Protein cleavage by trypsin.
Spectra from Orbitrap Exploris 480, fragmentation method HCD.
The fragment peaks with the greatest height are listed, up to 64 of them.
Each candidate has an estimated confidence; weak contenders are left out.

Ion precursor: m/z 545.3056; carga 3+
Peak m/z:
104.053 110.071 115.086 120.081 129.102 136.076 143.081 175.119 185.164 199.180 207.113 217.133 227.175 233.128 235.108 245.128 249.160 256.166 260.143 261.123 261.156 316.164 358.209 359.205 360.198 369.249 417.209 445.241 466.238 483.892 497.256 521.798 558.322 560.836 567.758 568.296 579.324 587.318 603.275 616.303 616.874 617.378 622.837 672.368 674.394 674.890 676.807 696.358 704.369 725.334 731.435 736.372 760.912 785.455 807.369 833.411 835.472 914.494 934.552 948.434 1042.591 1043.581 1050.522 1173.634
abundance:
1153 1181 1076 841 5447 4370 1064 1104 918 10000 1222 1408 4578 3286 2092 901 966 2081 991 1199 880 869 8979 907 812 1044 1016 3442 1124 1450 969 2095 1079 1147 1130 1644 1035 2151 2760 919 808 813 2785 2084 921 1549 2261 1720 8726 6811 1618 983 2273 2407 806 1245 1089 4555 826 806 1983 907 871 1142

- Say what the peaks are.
    261.156 y3
  358.209 y4
  445.241 y5
  558.322 y6
  672.368 y7
  785.455 y8
  914.494 y9
  1042.591 y10
  521.798 y10²⁺
  1173.634 y11
  587.318 y11²⁺
  622.837 y12²⁺
  704.369 y13²⁺
  760.912 y14²⁺
  227.175 b2
  129.102 y1-H2O
  199.180 a2
  207.113 internal YA-CO
  235.108 internal YA
  260.143 internal MK
  104.053 immonium M
  136.076 immonium Y

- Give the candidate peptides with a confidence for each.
  1. ILYAMKELNLSPGGK: 99%
Apparently also in the isolation window: AALLVPYPFAADDHQAHNAR (4+), giving b2 143.081, y1 175.119, b3 256.166, y3 360.198, b4 369.249, y4 497.256, y5 568.296, y6 696.358, y7 833.411, y8 948.434